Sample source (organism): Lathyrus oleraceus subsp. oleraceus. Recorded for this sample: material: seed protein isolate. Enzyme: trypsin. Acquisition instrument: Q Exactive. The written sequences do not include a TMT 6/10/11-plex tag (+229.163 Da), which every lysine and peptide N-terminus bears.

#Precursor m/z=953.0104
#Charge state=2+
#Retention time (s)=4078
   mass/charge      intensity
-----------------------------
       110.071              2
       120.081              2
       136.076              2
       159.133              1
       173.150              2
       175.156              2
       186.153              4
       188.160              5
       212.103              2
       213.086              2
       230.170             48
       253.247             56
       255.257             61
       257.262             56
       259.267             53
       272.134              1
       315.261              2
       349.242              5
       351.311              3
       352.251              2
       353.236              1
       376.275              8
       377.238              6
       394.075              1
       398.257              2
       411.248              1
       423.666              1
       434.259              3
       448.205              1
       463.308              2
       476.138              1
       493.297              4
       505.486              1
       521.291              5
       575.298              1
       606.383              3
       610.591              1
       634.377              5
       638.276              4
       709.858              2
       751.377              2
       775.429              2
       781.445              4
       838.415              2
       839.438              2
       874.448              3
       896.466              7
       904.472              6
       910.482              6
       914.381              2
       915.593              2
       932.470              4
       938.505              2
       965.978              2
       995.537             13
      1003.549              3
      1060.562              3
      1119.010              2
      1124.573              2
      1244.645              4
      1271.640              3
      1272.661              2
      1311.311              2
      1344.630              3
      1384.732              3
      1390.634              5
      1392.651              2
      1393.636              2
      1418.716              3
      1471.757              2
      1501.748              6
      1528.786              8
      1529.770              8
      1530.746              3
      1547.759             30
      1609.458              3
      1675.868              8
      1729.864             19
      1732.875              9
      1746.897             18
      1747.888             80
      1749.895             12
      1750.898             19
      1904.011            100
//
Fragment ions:
mz,ion
376.275,y1 +K
839.438,y5
896.466,y6 +G
995.537,y7 +V
1124.573,y8 +E
1271.640,y9 +F
1384.732,y10 +L
1471.757,y11 +S
1528.786,y12 +G
377.238,b1 +F
434.259,b2 +G
521.291,b3 +S
634.377,b4 +L
781.445,b5 +F
910.482,b6 +E
349.242,a1
493.297,a3
606.383,a4
120.081,immonium F
230.170,tag ion
Leading candidate: FGSLFEVGPSQEK and a sodium ion in place of a proton (+21.982 Da), position not fixed by the fragments
Match probability: 0.40
Precursor neutral mass: 1904.006 Da